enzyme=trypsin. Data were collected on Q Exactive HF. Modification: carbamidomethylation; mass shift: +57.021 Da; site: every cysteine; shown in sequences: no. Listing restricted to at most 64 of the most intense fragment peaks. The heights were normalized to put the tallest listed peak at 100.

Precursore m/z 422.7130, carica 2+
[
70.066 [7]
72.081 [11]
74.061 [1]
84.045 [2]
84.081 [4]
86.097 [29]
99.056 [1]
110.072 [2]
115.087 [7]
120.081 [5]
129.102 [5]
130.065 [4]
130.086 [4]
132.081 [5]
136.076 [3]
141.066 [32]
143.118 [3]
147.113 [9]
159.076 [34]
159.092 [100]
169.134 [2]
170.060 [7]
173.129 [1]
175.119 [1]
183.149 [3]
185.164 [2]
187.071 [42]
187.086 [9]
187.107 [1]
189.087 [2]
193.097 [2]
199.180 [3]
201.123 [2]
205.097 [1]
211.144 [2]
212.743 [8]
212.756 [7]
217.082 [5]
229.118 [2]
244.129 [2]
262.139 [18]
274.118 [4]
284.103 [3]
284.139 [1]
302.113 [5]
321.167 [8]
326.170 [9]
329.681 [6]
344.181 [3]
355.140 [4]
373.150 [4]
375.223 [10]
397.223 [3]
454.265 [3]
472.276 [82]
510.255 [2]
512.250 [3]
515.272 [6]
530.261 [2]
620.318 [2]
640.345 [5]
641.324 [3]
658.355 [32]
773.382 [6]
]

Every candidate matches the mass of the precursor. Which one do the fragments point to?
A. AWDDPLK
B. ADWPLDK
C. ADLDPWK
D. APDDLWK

B; ADWPLDK. Match counts for b and y ions: 4 for A, 9 for B, 5 for C and 2 for D.

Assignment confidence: 99%
Assignments:
70.066,immonium P
84.081,immonium K-NH3
86.097,immonium L/I
129.102,y1-H2O
130.086,y1-NH3
147.113,y1
159.076,a2
159.092,immonium W
183.149,int. PL-CO
187.071,b2
201.123,int. LD-CO
211.144,int. PL
229.118,int. LD
244.129,y2-H2O
262.139,y2
274.118,int. DW-CO
284.139,int. WP
302.113,int. DW
321.167,y5-NH3++
326.170,int. PLD
329.681,y5++
355.140,b3-H2O
373.150,b3
375.223,y3
397.223,int. WPL
454.265,y4-H2O
472.276,y4
512.250,int. DWPL
640.345,y5-H2O
641.324,y5-NH3
658.355,y5
773.382,y6